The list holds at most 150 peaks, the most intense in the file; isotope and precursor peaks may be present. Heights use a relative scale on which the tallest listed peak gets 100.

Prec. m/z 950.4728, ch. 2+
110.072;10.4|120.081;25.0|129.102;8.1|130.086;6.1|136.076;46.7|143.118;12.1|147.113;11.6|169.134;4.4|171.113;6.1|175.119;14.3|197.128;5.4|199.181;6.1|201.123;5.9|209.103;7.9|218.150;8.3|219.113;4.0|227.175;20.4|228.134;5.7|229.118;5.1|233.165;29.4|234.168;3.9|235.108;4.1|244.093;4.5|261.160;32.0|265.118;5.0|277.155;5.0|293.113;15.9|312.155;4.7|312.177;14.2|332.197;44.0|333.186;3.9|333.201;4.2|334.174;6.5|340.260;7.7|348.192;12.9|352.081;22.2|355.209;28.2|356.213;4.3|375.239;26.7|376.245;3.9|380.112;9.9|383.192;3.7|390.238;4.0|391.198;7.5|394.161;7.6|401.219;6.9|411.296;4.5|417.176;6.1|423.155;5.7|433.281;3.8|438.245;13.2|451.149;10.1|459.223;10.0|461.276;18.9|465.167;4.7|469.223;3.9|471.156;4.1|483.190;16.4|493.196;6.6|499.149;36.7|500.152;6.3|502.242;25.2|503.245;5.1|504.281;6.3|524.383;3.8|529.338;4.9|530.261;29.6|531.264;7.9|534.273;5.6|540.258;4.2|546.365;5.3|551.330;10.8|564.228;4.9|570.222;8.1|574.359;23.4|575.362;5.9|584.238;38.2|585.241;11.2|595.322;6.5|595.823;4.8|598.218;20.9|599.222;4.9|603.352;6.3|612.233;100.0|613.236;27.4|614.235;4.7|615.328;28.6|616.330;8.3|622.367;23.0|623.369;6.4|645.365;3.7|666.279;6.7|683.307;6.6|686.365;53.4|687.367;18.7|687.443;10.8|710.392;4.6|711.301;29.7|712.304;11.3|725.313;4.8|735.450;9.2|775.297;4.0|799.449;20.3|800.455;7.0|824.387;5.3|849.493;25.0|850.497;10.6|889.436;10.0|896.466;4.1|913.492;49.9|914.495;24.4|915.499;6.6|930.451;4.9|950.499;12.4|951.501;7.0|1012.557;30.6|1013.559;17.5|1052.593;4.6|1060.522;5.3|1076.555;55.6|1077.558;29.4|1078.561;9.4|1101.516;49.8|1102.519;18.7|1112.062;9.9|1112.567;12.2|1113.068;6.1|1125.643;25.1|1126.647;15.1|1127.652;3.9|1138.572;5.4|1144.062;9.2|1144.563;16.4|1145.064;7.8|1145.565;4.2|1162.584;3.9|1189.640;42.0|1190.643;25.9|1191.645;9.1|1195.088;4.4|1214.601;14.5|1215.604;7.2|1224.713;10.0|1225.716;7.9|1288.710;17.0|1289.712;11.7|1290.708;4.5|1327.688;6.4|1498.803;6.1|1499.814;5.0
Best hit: LFAC(triox)EVLYNIALM(ox)HAK
Estimated probability: 0.90
Mods: trioxidation on C4 and oxidation on M13
Calculated mass: 1898.9270 Da
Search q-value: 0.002
Source protein: Neutrophil cytosol factor 2 (Ncf2, O70145)
Precursor neutral mass: 1898.931 Da
Residues whose order the peaks leave open: L1-F2
Fragment assignments: 110.072 [Imm-H] | 120.081 [Imm-F] | 129.102 [y1-H2O] | 130.086 [y1-NH3] | 136.076 [Imm-Y] | 147.113 [y1] | 201.123 [y2-NH3] | 209.103 [HA internal] | 218.150 [y2] | 219.113 [FA internal] | 228.134 [NI internal] | 229.118 [EV internal] | 233.165 [a2] | 234.168 [a2 13C] | 261.160 [b2] | 277.155 [LY internal] | 332.197 [b3] | 333.201 [b3 13C] | 352.081 [AC(triox)E internal] | 355.209 [y3] | 356.213 [y3 13C] | 380.112 [C(triox)EV internal] | 391.198 [LYN internal] | 438.245 [y4-CH4SO] | 451.149 [AC(triox)EV internal] | 469.223 [ALM(ox)H internal] | 483.190 [b4] | 493.196 [C(triox)EVL internal] | 499.149 [FAC(triox)E internal] | 500.152 [FAC(triox)E internal 13C] | 502.242 [y4] | 503.245 [y4 13C] | 504.281 [LYNI internal] | 551.330 [y5-CH4SO] | 584.238 [a5] | 585.241 [a5 13C] | 595.322 [y10++] | 595.823 [y10++ 13C] | 612.233 [b5] | 613.236 [b5 13C] | 614.235 [b5 13C2] | 615.328 [y5] | 616.330 [y5 13C] | 622.367 [y6-CH4SO] | 623.369 [y6-CH4SO 13C] | 683.307 [a6] | 686.365 [y6] | 687.367 [y6 13C] | 711.301 [b6] | 712.304 [b6 13C] | 735.450 [y7-CH4SO] | 799.449 [y7] | 800.455 [y7 13C] | 824.387 [b7] | 849.493 [y8-CH4SO] | 850.497 [y8-CH4SO 13C] | 896.466 [y8-NH3] | 913.492 [y8] | 914.495 [y8 13C] | 915.499 [y8 13C2] | 1012.557 [y9-CH4SO] | 1013.559 [y9-CH4SO 13C] | 1076.555 [y9] | 1077.558 [y9 13C] | 1078.561 [y9 13C2] | 1125.643 [y10-CH4SO] | 1126.647 [y10-CH4SO 13C] | 1127.652 [y10-CH4SO 13C2] | 1189.640 [y10] | 1190.643 [y10 13C] | 1191.645 [y10 13C2] | 1224.713 [y11-CH4SO] | 1225.716 [y11-CH4SO 13C] | 1288.710 [y11] | 1289.712 [y11 13C] | 1290.708 [y11 13C2]

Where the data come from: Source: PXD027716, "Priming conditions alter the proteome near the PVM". Taxon: Mus musculus. The sample: strain: T. gondii ME49 expressing GFP and luciferase; material: bone marrow-derived dendritic cells; treatment: Toxoplasma gondii infection; time: 2 h post-infection. The sample was digested using trypsin. Spectra were recorded on Q Exactive HF using HCD fragmentation.